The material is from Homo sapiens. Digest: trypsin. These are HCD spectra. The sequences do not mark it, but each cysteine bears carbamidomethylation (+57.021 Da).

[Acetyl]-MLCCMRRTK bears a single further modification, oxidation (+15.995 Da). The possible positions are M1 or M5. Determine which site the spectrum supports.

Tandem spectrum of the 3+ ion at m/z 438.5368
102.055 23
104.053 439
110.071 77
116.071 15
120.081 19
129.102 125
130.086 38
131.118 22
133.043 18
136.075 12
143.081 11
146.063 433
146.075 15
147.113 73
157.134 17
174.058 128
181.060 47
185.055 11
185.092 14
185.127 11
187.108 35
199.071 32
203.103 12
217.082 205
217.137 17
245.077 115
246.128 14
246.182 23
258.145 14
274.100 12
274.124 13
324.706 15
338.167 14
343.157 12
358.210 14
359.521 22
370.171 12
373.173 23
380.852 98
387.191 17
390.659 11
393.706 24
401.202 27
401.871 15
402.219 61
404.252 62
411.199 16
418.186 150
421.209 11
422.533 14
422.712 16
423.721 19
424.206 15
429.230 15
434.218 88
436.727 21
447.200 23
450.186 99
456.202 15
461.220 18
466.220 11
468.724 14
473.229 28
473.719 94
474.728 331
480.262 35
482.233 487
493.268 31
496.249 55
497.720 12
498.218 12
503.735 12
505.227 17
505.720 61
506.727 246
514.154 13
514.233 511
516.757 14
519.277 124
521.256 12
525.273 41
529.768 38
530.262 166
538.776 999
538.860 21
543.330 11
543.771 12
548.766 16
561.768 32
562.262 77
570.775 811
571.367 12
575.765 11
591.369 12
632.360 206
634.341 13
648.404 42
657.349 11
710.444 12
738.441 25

The modification is located at M5, i.e. [Acetyl]-MLCCM[Oxidation]RRTK. b1+ at 174.058, y7++ at 514.233 and y8++ at 570.775 will fit M5 but will not fit M1.

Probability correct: 95%
Marked peaks:
- y1+, 147.11
- y6++, 434.22
- y7++, 514.23
- y7+++, 343.16
- y8++, 570.78
- y8+++, 380.85
- b1+, 174.06
- y1-H2O+, 129.10
- y1-NH3+, 130.09
- y2-NH3++, 116.07
- y6-CH4SO++, 402.22
- y7-CH4SO++, 482.23
- y7-H2O++, 505.23
- y7-NH3++, 505.72
- y8-CH4SO++, 538.78
- y8-H2O++, 561.77
- y8-NH3++, 562.26
- a1+, 146.06
- immonium M, 104.05
- immonium C(cam), 133.04